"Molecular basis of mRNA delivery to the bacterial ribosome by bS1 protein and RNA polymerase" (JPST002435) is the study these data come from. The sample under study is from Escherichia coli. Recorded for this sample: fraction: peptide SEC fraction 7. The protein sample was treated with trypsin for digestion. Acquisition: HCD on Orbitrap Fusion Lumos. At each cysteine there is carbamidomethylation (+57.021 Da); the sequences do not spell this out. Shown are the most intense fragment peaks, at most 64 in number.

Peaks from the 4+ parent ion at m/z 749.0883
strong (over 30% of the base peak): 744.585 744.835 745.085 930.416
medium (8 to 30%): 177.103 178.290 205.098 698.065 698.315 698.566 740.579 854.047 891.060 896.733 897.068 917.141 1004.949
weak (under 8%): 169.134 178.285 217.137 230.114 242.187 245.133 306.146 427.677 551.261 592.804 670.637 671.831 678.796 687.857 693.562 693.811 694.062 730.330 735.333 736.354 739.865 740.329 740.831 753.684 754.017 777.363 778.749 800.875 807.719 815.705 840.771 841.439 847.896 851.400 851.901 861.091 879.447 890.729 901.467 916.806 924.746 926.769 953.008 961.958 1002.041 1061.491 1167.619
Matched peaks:
mz,ion
177.103,a2
205.098,b2
230.114,internal TQ
306.146,b3
427.677,b8-H2O^2
551.261,y9^2
671.831,y11^2
698.065,y23^4
698.315,y23^4 iso1
698.566,y23^4 iso2
736.354,y12^2
744.585,precursor-H2O^4
744.835,precursor-NH3^4
745.085,precursor-NH3^4 iso1
753.684,y18^3
754.017,y18^3 iso1
777.363,y19^3
800.875,y13^2
815.705,y20^3
851.400,y14^2
851.901,y14^2 iso1
854.047,y21^3
896.733,y22^3
897.068,y22^3 iso1
930.416,y23^3
1004.949,y16^2
1061.491,y17^2
Sequences that fit:
1. GFTQDDAHIFCTEEQIRDEVN[Ammonia-loss]GCIR (0.65)
Observed mass: 2992.324 Da